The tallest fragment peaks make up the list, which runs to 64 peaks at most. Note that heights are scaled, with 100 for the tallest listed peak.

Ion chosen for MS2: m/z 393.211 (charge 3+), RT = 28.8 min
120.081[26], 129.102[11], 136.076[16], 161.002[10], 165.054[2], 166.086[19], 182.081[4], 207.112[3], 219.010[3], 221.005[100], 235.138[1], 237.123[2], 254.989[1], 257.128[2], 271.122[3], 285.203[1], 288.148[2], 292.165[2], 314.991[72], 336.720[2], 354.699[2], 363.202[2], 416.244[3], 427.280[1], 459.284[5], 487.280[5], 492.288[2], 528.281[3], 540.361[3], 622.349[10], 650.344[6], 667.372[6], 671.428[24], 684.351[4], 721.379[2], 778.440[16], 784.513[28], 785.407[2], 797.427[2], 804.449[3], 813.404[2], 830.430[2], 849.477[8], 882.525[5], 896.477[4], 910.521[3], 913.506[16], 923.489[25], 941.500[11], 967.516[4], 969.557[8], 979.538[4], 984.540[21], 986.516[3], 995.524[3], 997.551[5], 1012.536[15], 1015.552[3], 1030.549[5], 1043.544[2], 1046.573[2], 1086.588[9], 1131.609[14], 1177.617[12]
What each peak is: 166.086 (y1 +F), 237.123 (y2 +A), 528.281 (y4 +KY), 1046.573 (y8), 288.148 (b2 +MR), 416.244 (b3 +K), 487.280 (b4 +A), 650.344 (b5 +Y), 778.440 (b6 +K), 941.500 (b7 +Y), 1012.536 (b8 +A), 271.122 (b2-NH3), 235.138 (b4-H2O++), 923.489 (b7-H2O), 459.284 (a4), 622.349 (a5), 913.506 (a7), 984.540 (a8), 1177.617 (parent), 363.202 (internal-KAY), 120.081 (imm. F), 136.076 (imm. Y)
Assignment: MRKAYKYAF (99%)
PTMs: none | Bonds covered: 8 of 8 | Taxon: Homo sapiens | Observed mass: 1176.611 Da

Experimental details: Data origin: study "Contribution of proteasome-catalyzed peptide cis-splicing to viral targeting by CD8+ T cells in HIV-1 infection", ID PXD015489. In terms of species, the sample is from Homo sapiens. Sample details: strain: C8166; material: T cell line cells; treatment: uninfected; extract: HLA class I-bound peptides (W6/32 immunoprecipitation). There was no protease digestion in this experiment. Acquired on Orbitrap Fusion Lumos.